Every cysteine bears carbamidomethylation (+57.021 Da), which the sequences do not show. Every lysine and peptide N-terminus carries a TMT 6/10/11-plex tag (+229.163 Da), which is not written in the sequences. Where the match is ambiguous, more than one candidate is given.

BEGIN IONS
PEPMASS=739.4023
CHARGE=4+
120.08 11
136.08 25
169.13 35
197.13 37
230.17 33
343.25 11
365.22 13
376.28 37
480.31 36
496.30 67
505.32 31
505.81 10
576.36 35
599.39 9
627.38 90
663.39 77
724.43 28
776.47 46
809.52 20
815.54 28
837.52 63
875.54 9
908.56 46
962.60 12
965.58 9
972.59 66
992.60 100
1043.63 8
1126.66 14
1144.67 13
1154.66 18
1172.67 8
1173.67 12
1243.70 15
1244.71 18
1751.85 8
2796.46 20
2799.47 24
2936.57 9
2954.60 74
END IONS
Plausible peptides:
  IKDFLQGSSCIAGIYNETTK with a sodium ion in place of a proton (+21.982 Da); the site is not settled - 0.40
Precursor neutral mass: 2953.580 Da
Labelled peaks:
* 120.08 = F immonium
* 136.08 = Y immonium
* 230.17 = tag ion
* 343.25 = b(1)+
* 376.28 = y(1)+
* 815.54 = b(3)+
* 962.60 = b(4)+
* 1751.85 = y(14)+
* 2954.60 = p+

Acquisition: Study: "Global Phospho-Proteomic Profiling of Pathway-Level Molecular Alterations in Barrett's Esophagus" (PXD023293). The sample was obtained from Homo sapiens. Recorded for this sample: material: esophageal biopsy; multiplexed: Barrett's esophagus, paired adjacent normal and non-Barrett's control biopsies. enzyme=trypsin. The instrument in this experiment was Q Exactive HF-X. These are deconvoluted peaks, so an ion of higher charge, the precursor included, can appear at its 1+ m/z.